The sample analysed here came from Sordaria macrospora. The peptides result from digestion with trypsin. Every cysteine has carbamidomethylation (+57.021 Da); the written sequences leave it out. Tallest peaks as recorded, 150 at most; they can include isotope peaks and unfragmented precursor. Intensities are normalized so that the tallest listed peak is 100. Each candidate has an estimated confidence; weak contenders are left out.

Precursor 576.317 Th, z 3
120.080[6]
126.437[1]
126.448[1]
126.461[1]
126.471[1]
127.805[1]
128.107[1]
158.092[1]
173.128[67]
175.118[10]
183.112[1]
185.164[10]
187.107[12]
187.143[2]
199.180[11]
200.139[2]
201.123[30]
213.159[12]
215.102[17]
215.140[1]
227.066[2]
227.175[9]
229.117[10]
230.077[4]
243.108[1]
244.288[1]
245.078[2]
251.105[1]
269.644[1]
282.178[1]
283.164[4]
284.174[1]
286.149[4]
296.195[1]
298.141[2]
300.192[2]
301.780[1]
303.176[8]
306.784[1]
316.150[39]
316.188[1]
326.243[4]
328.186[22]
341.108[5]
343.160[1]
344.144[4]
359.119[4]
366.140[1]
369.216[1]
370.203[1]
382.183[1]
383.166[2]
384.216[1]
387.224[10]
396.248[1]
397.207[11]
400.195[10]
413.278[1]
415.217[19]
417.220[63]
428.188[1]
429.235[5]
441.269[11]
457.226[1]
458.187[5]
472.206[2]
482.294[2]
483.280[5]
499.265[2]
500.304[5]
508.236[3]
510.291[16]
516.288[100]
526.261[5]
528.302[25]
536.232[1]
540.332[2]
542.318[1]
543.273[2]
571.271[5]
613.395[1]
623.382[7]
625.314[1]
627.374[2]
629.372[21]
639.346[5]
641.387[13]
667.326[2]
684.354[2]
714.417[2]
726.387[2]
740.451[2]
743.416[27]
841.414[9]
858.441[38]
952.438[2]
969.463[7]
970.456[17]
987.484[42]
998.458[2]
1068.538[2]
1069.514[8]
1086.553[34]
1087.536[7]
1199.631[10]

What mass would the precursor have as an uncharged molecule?
1725.929 Da, the result of (m/z minus 1.00728) times 3.

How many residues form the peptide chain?
15 residues in total.

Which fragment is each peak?
516.288 -> y4 | 173.128 -> a2 | 417.220 -> y3 | 987.484 -> y8 | 316.150 -> b3 | 858.441 -> y7 | 1086.553 -> y9 | 201.123 -> b2 | 743.416 -> y6 | 528.302 -> b5 | 328.186 -> int(LDV) | 629.372 -> y5 | 415.217 -> b4 | 215.102 -> int(DV) | 970.456 -> y8-NH3 | 510.291 -> b5-H2O | 641.387 -> b6 | 213.159 -> int(VL) | 187.107 -> int(DV-CO) | 397.207 -> b4-H2O | 199.180 -> int(LI-CO) | 441.269 -> int(LDVL) | 175.118 -> y1 | 387.224 -> a4 | 400.195 -> y3-NH3 | 185.164 -> int(VL-CO) | 1199.631 -> y10 | 229.117 -> int(LD) | 841.414 -> y7-NH3 | 227.175 -> int(LI) | 303.176 -> y2 | 500.304 -> a5 | 341.108 -> int(EDN-H2O) | 458.187 -> int(VEDN) | 344.144 -> int(VED) | 286.149 -> y2-NH3 | 359.119 -> int(EDN) | 230.077 -> int(DN) | 326.243 -> int(VLI) | 499.265 -> y4-NH3 | 1068.538 -> y9-H2O | 726.387 -> y6-NH3 | 472.206 -> int(EDNL) | 740.451 -> b7 | 245.078 -> int(ED) | 298.141 -> b3-H2O | 227.066 -> int(ED-H2O) | 183.112 -> b2-H2O | 343.160 -> int(DNL) | 613.395 -> a6 | 457.226 -> int(IVED) | 243.108 -> int(NQ) | 158.092 -> y1-NH3

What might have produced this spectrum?
SLDVLIVEDNLVNQR
Match confidence: almost certain
Close rivals: none

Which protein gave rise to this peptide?
Histidine kinase group protein (SMACR_00215, A0A8S9A4P1), residues 1370 to 1384.